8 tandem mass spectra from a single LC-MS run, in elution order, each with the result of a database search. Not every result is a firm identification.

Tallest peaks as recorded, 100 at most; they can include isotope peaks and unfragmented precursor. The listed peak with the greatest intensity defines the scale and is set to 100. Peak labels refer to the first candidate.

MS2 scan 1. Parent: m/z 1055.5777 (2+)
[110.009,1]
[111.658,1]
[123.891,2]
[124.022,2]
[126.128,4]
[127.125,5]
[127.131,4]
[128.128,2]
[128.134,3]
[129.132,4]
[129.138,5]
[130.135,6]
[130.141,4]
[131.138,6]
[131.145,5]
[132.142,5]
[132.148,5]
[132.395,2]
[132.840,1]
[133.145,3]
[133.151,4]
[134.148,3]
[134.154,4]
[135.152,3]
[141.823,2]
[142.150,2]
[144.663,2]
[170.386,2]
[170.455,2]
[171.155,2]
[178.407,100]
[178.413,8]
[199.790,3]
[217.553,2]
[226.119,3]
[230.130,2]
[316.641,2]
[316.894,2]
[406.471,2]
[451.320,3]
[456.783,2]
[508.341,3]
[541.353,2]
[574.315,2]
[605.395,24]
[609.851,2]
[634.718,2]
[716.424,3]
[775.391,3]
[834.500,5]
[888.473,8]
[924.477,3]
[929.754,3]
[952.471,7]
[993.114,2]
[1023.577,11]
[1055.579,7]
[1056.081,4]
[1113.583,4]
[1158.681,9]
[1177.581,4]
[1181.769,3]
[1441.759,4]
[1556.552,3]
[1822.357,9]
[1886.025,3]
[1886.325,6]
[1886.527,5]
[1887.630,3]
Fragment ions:
- 451.320: y(1) +K[+304.2071]
- 508.341: y(2) +G
- 605.395: y(3) +P
- 834.500: y(5) +TQ
- 1158.681: y(8) +PQV
- 952.471: b(7)
- 1177.581: b(9) +PQ
- 716.424: y(4)-NH3
- 574.315: b(3)-CH4SO
- 775.391: b(6)-CH4SO
- 888.473: b(7)-CH4SO
- 1113.583: b(9)-CH4SO
- 1441.759: b(12)-CH4SO
- 924.477: a(7)
- 1023.577: precursor-CH4SO²⁺
- 1055.579: precursor²⁺
- 126.128: reporter
- 127.125: reporter
- 127.131: reporter
- 128.128: reporter
- 128.134: reporter
- 129.132: reporter
- 129.138: reporter
- 130.135: reporter
- 130.141: reporter
- 131.138: reporter
- 131.145: reporter
- 132.142: reporter
- 132.148: reporter
- 133.145: reporter
- 133.151: reporter
- 134.148: reporter
- 134.154: reporter
- 135.152: reporter
- 1056.081: precursor²⁺ isotope
Leading candidate: [+304.2071]-M[+15.9949]ADSGGLPQVTQPGK[+304.2071] [probable]
Elemental formula: C78[13C]14H154N20[15N]4O29S
Calculated mass: 2109.1385 Da
Protein match: Protein NDRG4 (NDRG4, Q9ULP0)
Residues the ladder does not order: M1-L7, P8-Q9, T11-Q12

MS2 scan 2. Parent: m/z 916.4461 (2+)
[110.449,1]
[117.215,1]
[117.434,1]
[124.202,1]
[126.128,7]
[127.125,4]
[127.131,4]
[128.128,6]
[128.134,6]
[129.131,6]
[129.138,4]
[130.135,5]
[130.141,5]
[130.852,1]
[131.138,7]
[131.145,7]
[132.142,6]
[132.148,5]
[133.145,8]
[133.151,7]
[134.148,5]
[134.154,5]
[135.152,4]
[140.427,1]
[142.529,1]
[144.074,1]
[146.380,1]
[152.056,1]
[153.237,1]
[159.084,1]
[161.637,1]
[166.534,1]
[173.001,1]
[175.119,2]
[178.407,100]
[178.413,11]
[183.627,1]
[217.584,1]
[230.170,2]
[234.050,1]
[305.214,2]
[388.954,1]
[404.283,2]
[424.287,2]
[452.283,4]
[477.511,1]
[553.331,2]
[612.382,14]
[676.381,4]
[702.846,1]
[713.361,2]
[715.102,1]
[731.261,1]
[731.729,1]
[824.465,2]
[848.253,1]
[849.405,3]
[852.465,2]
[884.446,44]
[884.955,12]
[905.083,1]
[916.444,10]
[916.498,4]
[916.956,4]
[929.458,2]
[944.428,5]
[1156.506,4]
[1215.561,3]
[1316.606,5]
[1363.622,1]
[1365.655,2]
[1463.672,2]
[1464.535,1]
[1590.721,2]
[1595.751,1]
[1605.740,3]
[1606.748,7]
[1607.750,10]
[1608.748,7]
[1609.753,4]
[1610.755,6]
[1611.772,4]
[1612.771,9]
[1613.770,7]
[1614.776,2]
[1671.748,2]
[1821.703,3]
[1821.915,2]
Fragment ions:
- 175.119: y(1) +R
- 676.381: y(6)
- 452.283: b(1) +[+304.2071]-F
- 553.331: b(2) +T
- 713.361: b(3) +C[+57.0215]
- 944.428: b(5) +AC[+57.0215]
- 1156.506: b(7) +PD
- 612.382: y(6)-CH4SO
- 824.465: y(8)-CH4SO
- 1215.561: y(11)-CH4SO
- 1316.606: y(12)-CH4SO
- 424.287: a(1)
- 884.446: precursor-CH4SO²⁺
- 916.444: precursor²⁺
- 305.214: whole tag
- 126.128: reporter
- 127.125: reporter
- 127.131: reporter
- 128.128: reporter
- 128.134: reporter
- 129.131: reporter
- 129.138: reporter
- 130.135: reporter
- 130.141: reporter
- 131.138: reporter
- 131.145: reporter
- 132.142: reporter
- 132.148: reporter
- 133.145: reporter
- 133.151: reporter
- 134.148: reporter
- 134.154: reporter
- 135.152: reporter
- 884.955: precursor-CH4SO²⁺ isotope
Leading candidate: [+304.2071]-FTC[+57.0215]AC[+57.0215]PDGM[+15.9949]LLAR [likely]

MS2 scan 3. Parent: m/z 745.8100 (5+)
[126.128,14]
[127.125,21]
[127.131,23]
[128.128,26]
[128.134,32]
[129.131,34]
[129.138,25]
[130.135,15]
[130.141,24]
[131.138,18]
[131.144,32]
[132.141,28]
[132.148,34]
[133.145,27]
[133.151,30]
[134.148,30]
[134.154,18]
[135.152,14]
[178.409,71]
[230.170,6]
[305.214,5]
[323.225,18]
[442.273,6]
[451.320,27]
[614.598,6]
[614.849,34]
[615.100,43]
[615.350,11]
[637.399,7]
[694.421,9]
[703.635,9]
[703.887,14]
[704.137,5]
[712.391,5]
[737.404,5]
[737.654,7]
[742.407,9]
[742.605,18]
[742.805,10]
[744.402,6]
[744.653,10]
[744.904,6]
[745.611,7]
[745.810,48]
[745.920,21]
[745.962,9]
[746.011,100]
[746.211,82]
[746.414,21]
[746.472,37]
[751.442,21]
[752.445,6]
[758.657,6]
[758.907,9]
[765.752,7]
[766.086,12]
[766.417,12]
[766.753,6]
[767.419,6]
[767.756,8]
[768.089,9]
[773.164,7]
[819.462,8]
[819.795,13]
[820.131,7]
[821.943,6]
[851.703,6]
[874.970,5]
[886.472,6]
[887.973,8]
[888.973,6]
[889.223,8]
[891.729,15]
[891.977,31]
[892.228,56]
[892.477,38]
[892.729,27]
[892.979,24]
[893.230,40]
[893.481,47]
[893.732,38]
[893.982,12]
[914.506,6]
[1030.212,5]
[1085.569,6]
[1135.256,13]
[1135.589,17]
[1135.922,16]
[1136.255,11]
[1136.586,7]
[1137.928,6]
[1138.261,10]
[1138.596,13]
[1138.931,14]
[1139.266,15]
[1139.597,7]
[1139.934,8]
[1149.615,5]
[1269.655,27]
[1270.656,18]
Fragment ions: none made
Leading candidate: no peptide assigned

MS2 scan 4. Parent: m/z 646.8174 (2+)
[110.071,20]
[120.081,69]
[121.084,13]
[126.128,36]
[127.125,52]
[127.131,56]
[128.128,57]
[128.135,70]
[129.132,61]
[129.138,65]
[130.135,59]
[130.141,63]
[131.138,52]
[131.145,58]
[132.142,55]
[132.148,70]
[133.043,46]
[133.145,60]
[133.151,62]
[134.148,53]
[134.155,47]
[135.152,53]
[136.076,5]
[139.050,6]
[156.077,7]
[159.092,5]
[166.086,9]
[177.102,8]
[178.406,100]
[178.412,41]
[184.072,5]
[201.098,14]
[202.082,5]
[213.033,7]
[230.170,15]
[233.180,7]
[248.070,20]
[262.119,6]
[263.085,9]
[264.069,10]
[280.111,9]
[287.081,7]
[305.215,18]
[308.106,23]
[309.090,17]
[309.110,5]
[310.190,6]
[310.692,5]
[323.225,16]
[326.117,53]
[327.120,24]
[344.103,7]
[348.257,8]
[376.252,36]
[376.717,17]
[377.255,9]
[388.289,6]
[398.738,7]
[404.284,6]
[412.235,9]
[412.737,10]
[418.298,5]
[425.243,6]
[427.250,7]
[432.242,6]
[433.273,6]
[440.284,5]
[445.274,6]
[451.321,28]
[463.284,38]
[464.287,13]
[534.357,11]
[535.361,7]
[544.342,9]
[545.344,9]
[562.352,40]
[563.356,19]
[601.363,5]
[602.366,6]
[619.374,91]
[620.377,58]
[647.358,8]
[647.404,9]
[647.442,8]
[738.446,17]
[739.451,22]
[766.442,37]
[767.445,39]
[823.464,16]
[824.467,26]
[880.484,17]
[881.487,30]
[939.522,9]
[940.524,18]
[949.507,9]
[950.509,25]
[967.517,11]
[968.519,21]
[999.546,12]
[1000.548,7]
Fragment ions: none made
Leading candidate: none found

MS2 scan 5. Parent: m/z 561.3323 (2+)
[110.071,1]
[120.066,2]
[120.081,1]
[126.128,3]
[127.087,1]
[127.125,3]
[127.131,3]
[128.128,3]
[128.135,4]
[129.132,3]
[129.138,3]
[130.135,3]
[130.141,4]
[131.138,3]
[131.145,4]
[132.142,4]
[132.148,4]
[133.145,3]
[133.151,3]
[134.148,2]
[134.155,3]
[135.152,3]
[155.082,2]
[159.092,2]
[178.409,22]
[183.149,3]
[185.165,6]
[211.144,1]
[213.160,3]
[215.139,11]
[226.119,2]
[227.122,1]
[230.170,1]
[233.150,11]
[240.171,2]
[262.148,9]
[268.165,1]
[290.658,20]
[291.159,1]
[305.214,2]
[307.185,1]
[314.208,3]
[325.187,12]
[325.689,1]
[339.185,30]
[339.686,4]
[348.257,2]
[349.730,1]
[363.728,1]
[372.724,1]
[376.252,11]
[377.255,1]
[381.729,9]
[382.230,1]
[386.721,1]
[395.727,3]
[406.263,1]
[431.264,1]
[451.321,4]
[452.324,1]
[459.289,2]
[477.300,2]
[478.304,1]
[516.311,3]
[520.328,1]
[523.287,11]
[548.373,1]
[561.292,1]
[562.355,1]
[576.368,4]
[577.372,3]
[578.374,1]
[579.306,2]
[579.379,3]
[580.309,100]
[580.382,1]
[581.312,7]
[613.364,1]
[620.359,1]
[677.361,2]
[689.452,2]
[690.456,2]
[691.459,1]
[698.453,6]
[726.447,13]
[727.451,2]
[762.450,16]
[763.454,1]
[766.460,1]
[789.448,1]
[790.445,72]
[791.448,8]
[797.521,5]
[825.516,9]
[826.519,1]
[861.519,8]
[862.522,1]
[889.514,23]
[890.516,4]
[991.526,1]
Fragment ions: none made
Leading candidate: not identified

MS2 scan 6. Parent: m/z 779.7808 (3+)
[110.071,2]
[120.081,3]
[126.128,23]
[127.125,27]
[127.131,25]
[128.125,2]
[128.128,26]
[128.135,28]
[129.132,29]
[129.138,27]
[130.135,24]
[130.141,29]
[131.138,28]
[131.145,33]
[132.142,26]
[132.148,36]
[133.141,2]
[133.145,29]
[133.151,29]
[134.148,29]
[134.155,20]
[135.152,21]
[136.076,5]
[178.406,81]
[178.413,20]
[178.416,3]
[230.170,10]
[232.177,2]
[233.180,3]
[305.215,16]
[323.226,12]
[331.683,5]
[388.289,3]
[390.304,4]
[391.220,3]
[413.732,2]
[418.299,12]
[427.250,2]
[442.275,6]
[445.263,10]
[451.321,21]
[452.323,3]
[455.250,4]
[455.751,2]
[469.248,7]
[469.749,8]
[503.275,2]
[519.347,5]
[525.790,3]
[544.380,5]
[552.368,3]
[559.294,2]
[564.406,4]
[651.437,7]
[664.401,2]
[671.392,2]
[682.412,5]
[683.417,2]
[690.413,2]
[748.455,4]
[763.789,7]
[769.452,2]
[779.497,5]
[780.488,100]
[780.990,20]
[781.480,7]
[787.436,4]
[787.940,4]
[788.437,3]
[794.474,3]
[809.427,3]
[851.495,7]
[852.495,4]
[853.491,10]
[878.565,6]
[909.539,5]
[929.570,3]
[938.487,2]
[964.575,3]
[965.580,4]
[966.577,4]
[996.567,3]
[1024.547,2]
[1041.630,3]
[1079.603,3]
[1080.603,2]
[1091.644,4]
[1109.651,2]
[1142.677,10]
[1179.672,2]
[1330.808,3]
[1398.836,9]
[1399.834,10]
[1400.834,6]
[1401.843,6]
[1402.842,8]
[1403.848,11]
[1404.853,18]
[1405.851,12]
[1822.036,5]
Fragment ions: none made
Leading candidate: no peptide assigned

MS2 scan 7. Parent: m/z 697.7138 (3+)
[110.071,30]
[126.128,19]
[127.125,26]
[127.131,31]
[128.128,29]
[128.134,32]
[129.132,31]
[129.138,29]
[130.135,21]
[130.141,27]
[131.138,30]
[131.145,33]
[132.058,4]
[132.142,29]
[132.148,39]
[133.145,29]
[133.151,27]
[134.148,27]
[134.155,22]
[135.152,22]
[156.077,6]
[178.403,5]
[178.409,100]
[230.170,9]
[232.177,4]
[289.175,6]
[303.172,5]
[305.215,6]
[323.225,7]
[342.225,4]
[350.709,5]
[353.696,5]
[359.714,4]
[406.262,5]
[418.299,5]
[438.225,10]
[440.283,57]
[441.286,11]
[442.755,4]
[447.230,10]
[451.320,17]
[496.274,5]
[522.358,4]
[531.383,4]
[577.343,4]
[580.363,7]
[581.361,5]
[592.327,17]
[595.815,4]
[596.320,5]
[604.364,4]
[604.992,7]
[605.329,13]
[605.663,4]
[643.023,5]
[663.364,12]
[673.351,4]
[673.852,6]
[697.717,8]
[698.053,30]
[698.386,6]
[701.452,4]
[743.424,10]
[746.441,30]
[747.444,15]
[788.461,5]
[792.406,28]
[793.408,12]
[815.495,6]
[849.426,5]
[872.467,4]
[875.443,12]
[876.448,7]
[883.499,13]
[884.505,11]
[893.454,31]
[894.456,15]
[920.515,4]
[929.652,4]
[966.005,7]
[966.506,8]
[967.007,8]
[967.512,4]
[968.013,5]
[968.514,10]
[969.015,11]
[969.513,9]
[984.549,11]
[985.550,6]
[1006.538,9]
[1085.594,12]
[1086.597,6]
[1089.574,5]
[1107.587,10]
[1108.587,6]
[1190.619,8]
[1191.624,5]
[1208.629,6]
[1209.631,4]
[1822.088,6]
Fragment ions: none made
Leading candidate: not identified

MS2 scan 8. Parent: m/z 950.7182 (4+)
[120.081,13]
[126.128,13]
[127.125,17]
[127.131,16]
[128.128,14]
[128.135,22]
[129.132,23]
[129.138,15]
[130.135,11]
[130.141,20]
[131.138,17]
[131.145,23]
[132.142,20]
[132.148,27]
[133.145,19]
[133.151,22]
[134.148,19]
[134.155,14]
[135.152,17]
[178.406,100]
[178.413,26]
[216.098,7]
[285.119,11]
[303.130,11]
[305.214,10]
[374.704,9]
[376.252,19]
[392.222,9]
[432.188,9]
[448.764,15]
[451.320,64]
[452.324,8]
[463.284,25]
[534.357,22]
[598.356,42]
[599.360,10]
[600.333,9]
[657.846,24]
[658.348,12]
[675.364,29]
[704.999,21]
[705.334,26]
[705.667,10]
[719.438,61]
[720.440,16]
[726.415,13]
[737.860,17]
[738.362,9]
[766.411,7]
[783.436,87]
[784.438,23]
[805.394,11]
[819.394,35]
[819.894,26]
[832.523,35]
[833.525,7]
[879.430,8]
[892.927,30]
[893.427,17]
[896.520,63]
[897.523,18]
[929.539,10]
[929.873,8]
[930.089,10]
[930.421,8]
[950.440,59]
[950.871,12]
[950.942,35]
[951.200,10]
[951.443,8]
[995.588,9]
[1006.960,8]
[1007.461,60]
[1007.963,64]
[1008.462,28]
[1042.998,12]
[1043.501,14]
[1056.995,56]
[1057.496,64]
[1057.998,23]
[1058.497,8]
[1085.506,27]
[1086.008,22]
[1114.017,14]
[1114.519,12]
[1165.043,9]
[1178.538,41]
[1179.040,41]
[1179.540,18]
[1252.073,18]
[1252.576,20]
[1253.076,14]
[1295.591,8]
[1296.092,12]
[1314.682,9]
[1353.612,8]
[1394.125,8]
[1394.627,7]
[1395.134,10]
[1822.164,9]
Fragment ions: none made
Leading candidate: no reliable match

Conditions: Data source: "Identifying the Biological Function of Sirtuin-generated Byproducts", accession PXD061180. Sample species: Homo sapiens. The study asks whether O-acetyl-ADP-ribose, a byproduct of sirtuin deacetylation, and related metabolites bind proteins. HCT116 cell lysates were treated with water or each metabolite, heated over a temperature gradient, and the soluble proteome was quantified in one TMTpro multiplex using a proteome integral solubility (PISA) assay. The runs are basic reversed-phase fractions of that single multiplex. Sample conditions: strain: HCT116; material: cell lysate; extract: soluble fraction after 48-58 °C heat gradient; multiplexed treatments: water control, O-acetyl-ADP-ribose, ADP-ribose, nicotinamide, NAD, AMP (1 mM each). The proteins had been digested by trypsin. Spectra from Orbitrap Fusion Lumos, fragmentation method HCD.